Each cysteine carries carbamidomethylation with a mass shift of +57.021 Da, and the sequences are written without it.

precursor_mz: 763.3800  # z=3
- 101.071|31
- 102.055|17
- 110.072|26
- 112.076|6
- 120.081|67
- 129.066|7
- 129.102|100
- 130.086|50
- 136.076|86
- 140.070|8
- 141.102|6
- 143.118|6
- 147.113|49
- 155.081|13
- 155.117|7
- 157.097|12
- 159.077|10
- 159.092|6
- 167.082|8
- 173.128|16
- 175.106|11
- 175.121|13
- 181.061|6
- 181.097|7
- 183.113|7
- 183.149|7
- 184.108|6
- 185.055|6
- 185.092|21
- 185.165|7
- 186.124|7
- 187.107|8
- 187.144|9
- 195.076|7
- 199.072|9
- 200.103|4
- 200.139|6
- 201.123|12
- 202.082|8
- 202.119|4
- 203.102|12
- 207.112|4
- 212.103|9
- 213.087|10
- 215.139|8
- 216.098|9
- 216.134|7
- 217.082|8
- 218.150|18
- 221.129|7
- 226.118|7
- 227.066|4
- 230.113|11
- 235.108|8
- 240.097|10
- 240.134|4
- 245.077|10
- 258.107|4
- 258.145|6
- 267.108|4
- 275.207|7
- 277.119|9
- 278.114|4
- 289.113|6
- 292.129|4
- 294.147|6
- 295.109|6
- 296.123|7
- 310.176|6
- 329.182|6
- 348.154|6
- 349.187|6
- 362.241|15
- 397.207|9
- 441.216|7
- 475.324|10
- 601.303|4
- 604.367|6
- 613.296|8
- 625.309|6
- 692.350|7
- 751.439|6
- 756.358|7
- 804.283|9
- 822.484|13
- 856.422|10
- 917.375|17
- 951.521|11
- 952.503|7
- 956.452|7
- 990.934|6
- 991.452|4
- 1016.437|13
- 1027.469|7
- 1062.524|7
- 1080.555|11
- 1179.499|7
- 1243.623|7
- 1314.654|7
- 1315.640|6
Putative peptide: QTTVSNSQQAYQ[Deamidated]EAFEISKK
Confidence: 0.85
Not ruled out: QTTVSNSQQAYQEAFEISKK picked at isotope +1 (0.05)
Chemical formula: C98H154N26O37
Precursor mass error: +9.3 ppm
Backbone bonds with an ion: 11 of 19
Precursor neutral mass: 2287.118 Da
Stretches of unproven order: Q1-T2, T3-Q9, E13-A14
Peak identities for the first candidate: 147.113 y1, 275.207 y2, 362.241 y3, 475.324 y4, 604.367 y5, 751.439 y6, 951.521 y8, 1080.555 y9, 1243.623 y10, 1314.654 y11, 230.113 b2, 129.102 y1-H2O, 130.086 y1-NH3, 212.103 b2-H2O, 213.087 b2-NH3, 613.296 b6-H2O, 956.452 b9-H2O, 1027.469 b10-H2O, 101.071 a1, 202.119 a2, 289.113 internal-SNS, 348.154 internal-EAF, 102.055 imm(E), 120.081 imm(F), 136.076 imm(Y)

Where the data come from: Sample organism: Homo sapiens. Proteolytic enzyme: trypsin. Fragmentation technique: HCD.